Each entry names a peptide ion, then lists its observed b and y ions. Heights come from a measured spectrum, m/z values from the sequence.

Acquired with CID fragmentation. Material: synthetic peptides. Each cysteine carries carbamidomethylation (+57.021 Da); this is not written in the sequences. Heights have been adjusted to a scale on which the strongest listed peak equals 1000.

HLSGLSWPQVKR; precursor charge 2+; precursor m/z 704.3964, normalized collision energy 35
251.150 | 389 <b2>; 298.164 | 28 <b6++>; 303.214 | 56 <y2>; 338.182 | 56 <b3>; 395.204 | 83 <b4>;
402.282 | 56 <y3>; 503.759 | 56 <b9++>; 508.288 | 167 <b5>; 530.341 | 56 <y4>; 553.293 | 28 <b10++>;
579.325 | 111 <y10++>; 595.320 | 222 <b6>; 617.341 | 83 <b11++>; 627.394 | 556 <y5>; 635.867 | 333 <y11++>;
781.399 | 194 <b7>; 813.473 | 250 <y6>; 900.505 | 361 <y7>; 1006.510 | 28 <b9>; 1013.589 | 56 <y8>;
1070.611 | 306 <y9>; 1105.579 | 28 <b10>; 1157.643 | 1000 <y10>; 1233.674 | 139 <b11>; 1270.727 | 56 <y11>

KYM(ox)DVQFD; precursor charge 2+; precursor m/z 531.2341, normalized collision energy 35
281.113 | 590 <y2>; 292.166 | 10 <b2>; 391.181 | 100 <b6++>; 409.172 | 200 <y3>; 439.201 | 70 <b3>;
464.715 | 960 <b7++>; 508.240 | 20 <y4>; 554.228 | 30 <b4>; 623.267 | 50 <y5>; 653.296 | 290 <b5>;
770.303 | 10 <y6>; 781.355 | 1000 <b6>; 928.423 | 150 <b7>

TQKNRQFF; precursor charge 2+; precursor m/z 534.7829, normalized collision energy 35
166.086 | 93 <y1>; 230.114 | 315 <b2>; 236.629 | 19 <b4++>; 313.155 | 130 <y2>; 314.680 | 19 <b5++>;
358.208 | 37 <b3>; 378.709 | 130 <b6++>; 420.230 | 574 <y6++>; 441.213 | 37 <y3>; 452.243 | 1000 <b7++>;
472.251 | 93 <b4>; 484.259 | 185 <y7++>; 597.314 | 93 <y4>; 628.353 | 93 <b5>; 711.357 | 444 <y5>;
756.411 | 130 <b6>; 839.452 | 556 <y6>; 903.480 | 93 <b7>

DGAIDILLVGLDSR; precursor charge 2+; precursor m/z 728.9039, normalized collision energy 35
244.093 | 40 <b3>; 262.151 | 90 <y2>; 357.177 | 30 <b4>; 377.178 | 110 <y3>; 472.204 | 60 <b5>;
490.262 | 180 <y4>; 547.283 | 1000 <y5>; 585.288 | 140 <b6>; 607.361 | 30 <y11++>; 646.352 | 400 <y6>;
671.390 | 10 <y13++>; 698.372 | 210 <b7>; 759.436 | 280 <y7>; 811.456 | 310 <b8>; 872.520 | 250 <y8>;
910.524 | 670 <b9>; 967.546 | 190 <b10>; 985.604 | 70 <y9>; 1080.630 | 100 <b11>; 1100.631 | 160 <y10>;
1195.657 | 50 <b12>; 1213.715 | 30 <y11>; 1282.689 | 20 <b13>

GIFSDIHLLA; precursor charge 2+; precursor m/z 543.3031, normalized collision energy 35
171.113 | 30 <b2>; 318.181 | 40 <b3>; 405.213 | 30 <b4>; 442.237 | 50 <b8++>; 453.282 | 60 <y4>;
458.250 | 240 <y8++>; 498.779 | 1000 <b9++>; 514.792 | 60 <y9++>; 520.240 | 80 <b5>; 566.366 | 50 <y5>;
633.324 | 40 <b6>; 681.393 | 40 <y6>; 768.425 | 110 <y7>; 770.383 | 20 <b7>; 883.467 | 120 <b8>;
915.493 | 180 <y8>; 996.551 | 50 <b9>

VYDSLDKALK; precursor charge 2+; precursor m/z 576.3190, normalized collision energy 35
260.197 | 40 <y2>; 263.139 | 150 <b2>; 331.234 | 100 <y3>; 378.166 | 150 <b3>; 387.740 | 80 <y7++>;
411.206 | 10 <b7++>; 445.253 | 360 <y8++>; 446.724 | 30 <b8++>; 459.329 | 350 <y4>; 465.198 | 50 <b4>;
503.266 | 20 <b9++>; 526.785 | 720 <y9++>; 687.440 | 120 <y6>; 693.309 | 140 <b6>; 774.472 | 380 <y7>;
821.404 | 30 <b7>; 889.499 | 1000 <y8>; 892.441 | 90 <b8>; 1005.525 | 230 <b9>; 1052.562 | 80 <y9>

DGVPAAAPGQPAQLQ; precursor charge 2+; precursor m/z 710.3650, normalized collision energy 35
260.160 | 30 <y2>; 272.124 | 30 <b3>; 388.219 | 10 <y3>; 440.214 | 40 <b5>; 511.251 | 170 <b6>;
556.309 | 270 <y5>; 582.288 | 630 <b7>; 679.341 | 30 <b8>; 838.442 | 1000 <y8>; 864.421 | 260 <b10>;
909.479 | 270 <y9>; 980.516 | 80 <y10>; 1032.511 | 20 <b12>; 1148.606 | 140 <y12>; 1160.569 | 80 <b13>;
1273.654 | 70 <b14>

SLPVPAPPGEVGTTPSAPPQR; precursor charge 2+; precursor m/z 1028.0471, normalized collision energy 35
397.245 | 20 <b4>; 497.283 | 150 <y4>; 565.334 | 40 <b6>; 568.320 | 10 <y5>; 648.831 | 10 <y13++>;
745.884 | 1000 <y15++>; 752.405 | 140 <y7>; 829.928 | 920 <y17++>; 853.453 | 40 <y8>; 927.989 | 790 <y19++>;
945.504 | 20 <b10>; 954.500 | 10 <y9>; 1011.522 | 70 <y10>; 1044.572 | 20 <b11>; 1110.590 | 40 <y11>;
1202.642 | 10 <b13>; 1296.654 | 10 <y13>; 1303.689 | 50 <b14>; 1393.707 | 30 <y14>; 1490.760 | 260 <y15>;
1558.811 | 80 <b17>; 1561.797 | 10 <y16>; 1658.850 | 200 <y17>